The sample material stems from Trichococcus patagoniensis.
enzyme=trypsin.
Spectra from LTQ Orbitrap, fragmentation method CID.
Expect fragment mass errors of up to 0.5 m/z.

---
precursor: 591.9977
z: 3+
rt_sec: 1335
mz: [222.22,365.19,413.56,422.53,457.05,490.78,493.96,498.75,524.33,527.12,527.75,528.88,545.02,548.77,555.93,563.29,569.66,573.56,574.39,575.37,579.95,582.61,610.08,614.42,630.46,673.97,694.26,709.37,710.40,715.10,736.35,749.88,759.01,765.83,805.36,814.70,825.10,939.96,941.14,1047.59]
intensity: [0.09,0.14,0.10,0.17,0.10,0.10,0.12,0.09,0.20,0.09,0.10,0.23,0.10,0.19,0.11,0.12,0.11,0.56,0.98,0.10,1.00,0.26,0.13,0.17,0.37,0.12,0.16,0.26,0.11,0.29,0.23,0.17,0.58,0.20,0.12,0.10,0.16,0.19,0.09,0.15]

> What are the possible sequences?
EKEQIVGFQTEKPLK
Assignment confidence: 0.99

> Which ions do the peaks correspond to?
422.53 y7 2+ | 524.33 y9 2+ | 573.56 y10 2+ | 614.42 y5 | 630.46 y11 2+ | 694.26 y12 2+ | 709.37 b12 2+ or b6-H2O | 759.01 y13 2+ | 1047.59 y9

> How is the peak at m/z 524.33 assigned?
The peak at m/z 524.33 belongs to y9 2+, i.e. the last 9 residues (GFQTEKPLK), charge 2+.

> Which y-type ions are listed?
y5, y7, y9, y10, y11, y12 and y13.

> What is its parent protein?
Formate acetyltransferase (C8U37_10827, A0A2T5IKY9), residues 85 to 99.

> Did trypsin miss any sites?
Missed after K2; count 1.